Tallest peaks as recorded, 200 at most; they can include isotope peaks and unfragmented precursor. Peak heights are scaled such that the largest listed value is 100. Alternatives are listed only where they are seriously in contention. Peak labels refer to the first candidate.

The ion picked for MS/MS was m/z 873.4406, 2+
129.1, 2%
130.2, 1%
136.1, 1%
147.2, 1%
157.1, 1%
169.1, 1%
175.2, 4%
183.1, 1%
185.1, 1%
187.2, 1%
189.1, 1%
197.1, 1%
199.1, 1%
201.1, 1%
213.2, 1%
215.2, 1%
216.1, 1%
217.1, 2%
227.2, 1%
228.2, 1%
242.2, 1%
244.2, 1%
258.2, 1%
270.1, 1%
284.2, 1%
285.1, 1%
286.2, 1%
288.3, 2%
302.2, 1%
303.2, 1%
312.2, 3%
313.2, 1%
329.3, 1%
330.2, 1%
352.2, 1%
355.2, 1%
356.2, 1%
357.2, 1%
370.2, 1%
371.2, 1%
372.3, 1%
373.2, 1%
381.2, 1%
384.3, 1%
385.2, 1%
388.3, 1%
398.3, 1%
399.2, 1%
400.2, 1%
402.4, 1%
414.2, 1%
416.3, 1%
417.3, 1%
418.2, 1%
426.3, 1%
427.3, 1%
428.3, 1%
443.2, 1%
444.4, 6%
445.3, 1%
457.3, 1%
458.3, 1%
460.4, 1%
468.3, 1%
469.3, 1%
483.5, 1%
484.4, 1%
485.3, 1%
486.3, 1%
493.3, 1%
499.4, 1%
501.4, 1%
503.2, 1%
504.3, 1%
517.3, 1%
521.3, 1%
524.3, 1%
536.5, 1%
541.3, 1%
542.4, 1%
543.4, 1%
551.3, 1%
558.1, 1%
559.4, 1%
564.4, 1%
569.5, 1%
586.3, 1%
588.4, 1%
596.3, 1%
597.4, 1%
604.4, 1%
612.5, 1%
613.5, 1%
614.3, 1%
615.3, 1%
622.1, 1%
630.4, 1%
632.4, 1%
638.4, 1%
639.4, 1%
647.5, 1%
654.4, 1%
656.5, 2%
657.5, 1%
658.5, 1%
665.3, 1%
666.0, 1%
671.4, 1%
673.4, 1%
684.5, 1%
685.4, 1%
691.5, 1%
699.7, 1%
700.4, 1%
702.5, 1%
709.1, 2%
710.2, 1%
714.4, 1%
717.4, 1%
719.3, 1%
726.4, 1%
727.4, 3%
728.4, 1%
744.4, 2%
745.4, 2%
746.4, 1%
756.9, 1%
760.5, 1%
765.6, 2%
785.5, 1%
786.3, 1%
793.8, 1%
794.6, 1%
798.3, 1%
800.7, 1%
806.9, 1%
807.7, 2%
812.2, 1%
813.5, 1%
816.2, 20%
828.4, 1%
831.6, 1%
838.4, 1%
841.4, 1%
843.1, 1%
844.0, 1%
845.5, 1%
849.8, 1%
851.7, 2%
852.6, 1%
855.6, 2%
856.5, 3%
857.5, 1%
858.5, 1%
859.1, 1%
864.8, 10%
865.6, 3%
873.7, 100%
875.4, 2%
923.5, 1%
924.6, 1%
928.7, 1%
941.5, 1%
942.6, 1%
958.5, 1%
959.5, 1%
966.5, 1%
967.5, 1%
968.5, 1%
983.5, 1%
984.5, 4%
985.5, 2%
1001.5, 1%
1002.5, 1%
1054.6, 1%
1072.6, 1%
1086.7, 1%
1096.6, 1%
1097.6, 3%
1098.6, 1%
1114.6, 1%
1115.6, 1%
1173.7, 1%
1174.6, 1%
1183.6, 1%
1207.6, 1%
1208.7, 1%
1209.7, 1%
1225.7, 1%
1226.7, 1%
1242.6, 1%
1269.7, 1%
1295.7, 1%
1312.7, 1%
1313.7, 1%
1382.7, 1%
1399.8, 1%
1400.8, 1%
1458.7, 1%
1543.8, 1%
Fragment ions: y1 +R = 175.2, y2 +L = 288.3, y3 +R = 444.4, y4 +D = 559.4, y5 +N = 673.4, y6 +A = 744.4, y8 +QE = 1001.5, y9 +L = 1114.6, y10 +Q = 1242.6, y12++ +SS = 709.1, y13++ +L = 765.6, y14++ +T = 816.2, b2 +DT = 217.1, b3 +L = 330.2, b4 +S = 417.3, b6 +SQ = 632.4, b7 +L = 745.4, b9 +QE = 1002.5, b13 = 1458.7, y3-H2O = 426.3, y3-NH3 = 427.3, y4-NH3 = 542.4, y6-H2O = 726.4, y8-H2O = 983.5, y9-H2O = 1096.6, y9-NH3 = 1097.6, y10-NH3 = 1225.7, y11-NH3 = 1312.7, b2-H2O = 199.1, b3-H2O = 312.2, b4-H2O = 399.2, b5-H2O = 486.3, b6-H2O = 614.3, a2 = 189.1, a3 = 302.2, p-H2O++ = 864.8, b4-H2O iso1 = 400.2, y3-NH3 iso1 = 428.3, y3 iso1 = 445.3, y4-NH3 iso1 = 543.4, b7 iso1 = 746.4, y9-NH3 iso1 = 1098.6, y9 iso1 = 1115.6, y10-NH3 iso1 = 1226.7, y11-NH3 iso1 = 1313.7
Possible peptides:
#1 DTLSSQLQEANDRLR	99%
Monoisotopic mass: 1744.8704 Da
Error: -2.1 ppm
Share of listed intensity explained: 30%
Bonds covered: 13 of 14
Order not shown by the fragments: Q8-E9

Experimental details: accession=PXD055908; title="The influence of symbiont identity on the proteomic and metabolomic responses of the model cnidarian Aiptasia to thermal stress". Sample: Exaiptasia diaphana. Sample details: material: host tissue fraction (symbionts removed). Proteins were cut into peptides with trypsin. Tandem mass spectra were obtained on Orbitrap Fusion Lumos by means of HCD fragmentation. Fragment m/z values are accurate only to about 0.5.